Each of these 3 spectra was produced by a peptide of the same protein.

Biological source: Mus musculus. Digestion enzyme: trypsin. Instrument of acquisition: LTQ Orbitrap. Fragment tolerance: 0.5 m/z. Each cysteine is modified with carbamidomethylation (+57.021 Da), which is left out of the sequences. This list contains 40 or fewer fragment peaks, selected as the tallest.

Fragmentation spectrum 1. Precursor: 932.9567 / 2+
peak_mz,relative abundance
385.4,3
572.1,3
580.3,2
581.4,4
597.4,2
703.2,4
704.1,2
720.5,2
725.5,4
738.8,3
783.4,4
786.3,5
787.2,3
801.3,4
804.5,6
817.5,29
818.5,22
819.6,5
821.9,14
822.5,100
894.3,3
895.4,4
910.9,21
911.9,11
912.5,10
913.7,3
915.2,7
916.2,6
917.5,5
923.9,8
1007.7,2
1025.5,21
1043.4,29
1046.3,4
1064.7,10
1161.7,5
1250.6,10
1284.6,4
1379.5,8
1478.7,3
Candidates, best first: {"SLGEVEWELPGSGSQQR[Label:13C(6)]": "99%"}
Fragment ions: 822.5 = y8 | 1043.4 = b9 | 1025.5 = b9-H2O | 1250.6 = y11 | 1064.7 = y10 | 912.5 = b8-H2O | 923.9 = prec-H2O²⁺ | 1379.5 = y12 | 917.5 = y9-H2O | 801.3 = b7 | 783.4 = b7-H2O | 1284.6 = b12 | 581.4 = y5 | 725.5 = y7 | 913.7 = b8-H2O iso1 | 1478.7 = y13 | 597.4 = b6-H2O

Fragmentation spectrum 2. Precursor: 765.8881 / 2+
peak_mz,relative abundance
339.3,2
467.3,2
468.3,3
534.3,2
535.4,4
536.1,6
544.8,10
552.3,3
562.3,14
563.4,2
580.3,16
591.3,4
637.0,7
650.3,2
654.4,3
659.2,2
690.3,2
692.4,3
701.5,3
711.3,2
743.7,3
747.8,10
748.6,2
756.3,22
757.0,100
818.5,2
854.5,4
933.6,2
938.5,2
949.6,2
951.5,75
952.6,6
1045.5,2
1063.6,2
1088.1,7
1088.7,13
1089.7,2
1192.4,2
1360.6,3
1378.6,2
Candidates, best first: {"EEAIHPSLGEESVK[Label:13C(6)]": "99%"}
Fragment ions: 757.0 = prec-H2O²⁺ | 951.5 = y9 | 580.3 = b5 | 562.3 = b5-H2O | 1088.7 = y10 | 544.8 = y10²⁺ | 637.0 = y12²⁺ | 952.6 = y9 iso1 | 854.5 = y8 | 552.3 = a5 | 654.4 = y6 | 1360.6 = b13-H2O | 692.4 = y13-H2O²⁺ | 701.5 = y13²⁺ | 468.3 = y4 | 933.6 = y9-H2O | 1063.6 = b10 | 1045.5 = b10-H2O | 1378.6 = b13 | 1089.7 = y10 iso1 | 339.3 = y3 | 563.4 = b5-H2O iso1

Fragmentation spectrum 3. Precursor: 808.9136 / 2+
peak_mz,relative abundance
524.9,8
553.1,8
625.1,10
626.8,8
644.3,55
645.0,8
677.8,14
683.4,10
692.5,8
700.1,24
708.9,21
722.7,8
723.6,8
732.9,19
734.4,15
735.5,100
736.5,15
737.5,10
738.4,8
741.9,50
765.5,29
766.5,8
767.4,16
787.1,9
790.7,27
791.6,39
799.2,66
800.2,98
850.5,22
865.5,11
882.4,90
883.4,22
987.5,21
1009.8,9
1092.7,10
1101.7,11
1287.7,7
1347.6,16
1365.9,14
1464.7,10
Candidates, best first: {"SLEGENHDPLSSVVK[Label:13C(6)]": "99%"}
Fragment ions: 735.5 = y7 | 800.2 = prec-H2O²⁺ | 882.4 = b8 | 644.3 = y12²⁺ | 765.5 = y14²⁺ | 700.1 = y13-H2O²⁺ | 883.4 = b8 iso1 | 850.5 = y8 | 987.5 = y9 | 708.9 = y13²⁺ | 732.9 = b14²⁺ | 767.4 = b7 | 1347.6 = b13-H2O | 736.5 = y7 iso1 | 865.5 = b8-NH3 | 1101.7 = y10 | 1464.7 = b14 | 683.4 = b13²⁺ | 1287.7 = y12

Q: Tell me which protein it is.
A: Nestin (Nes, Q6P5H2).